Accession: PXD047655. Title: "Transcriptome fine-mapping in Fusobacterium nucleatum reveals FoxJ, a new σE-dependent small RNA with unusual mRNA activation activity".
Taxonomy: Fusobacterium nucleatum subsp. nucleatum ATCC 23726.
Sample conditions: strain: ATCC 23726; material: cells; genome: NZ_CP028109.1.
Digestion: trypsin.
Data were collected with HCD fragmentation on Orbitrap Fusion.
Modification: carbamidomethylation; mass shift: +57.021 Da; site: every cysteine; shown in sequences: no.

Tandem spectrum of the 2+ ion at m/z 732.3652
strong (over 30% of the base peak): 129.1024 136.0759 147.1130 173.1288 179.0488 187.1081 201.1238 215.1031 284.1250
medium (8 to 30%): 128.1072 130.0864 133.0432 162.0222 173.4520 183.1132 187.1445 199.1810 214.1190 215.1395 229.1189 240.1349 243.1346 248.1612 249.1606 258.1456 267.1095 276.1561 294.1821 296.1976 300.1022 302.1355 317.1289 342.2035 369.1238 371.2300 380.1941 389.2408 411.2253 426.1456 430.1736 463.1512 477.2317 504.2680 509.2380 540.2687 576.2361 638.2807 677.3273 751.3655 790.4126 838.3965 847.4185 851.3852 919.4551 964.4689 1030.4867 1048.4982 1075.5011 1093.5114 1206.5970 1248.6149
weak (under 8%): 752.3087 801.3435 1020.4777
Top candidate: KEIELSMEDIEK
Conf.: 0.90
Bond coverage: 8 of 11; From protein: Metal-dependent carboxypeptidase (taq, D5RE17); Position in protein: 78-89; Taxon: Fusobacterium nucleatum; Order not fixed by the main ion series: K1-E2, S6-E8
Ions assigned:
- y1, 147.1130
- y2, 276.1561
- y3, 389.2408
- y4, 504.2680
- y7, 851.3852
- y8, 964.4689
- y9, 1093.5114
- y10, 1206.5970
- b2, 258.1456
- b3, 371.2300
- b9, 1075.5011
- y1-H2O, 129.1024
- y1-NH3, 130.0864
- b2-H2O, 240.1349
Likely co-fragmented peptide: DVSIEEIHEYTK, charge 2, m/z 731.86; its peaks: b2 215.1031, y2 248.1612, b3 302.1355, y3 411.2253, y4 540.2687, y5 677.3273, y6 790.4126, y7 919.4551, y8 1048.4982, y10 1248.6149